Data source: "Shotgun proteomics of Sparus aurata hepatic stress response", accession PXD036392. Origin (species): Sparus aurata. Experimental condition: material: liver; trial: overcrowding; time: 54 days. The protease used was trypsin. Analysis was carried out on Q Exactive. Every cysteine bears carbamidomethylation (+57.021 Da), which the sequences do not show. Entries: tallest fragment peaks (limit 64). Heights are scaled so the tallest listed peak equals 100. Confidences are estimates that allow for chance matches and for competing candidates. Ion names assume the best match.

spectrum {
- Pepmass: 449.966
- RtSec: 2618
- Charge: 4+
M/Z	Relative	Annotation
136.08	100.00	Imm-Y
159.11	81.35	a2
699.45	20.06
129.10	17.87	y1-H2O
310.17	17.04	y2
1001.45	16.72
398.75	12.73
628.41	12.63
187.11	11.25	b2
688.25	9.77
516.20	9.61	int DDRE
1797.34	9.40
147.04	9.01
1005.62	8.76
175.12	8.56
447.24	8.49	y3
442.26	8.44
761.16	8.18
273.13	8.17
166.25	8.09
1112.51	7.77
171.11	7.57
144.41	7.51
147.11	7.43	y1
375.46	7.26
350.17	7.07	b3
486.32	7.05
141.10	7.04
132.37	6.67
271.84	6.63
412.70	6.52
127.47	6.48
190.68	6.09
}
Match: SVYGDDREDVTLHYK (confidence 0.90)
Chemical formula: C78H117N21O28 | Calculated monoisotopic mass: 1795.8377 Da | Backbone bonds with an ion: 5 of 14 | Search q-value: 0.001 | Species: Sparus aurata | Neutral mass: 1795.835 Da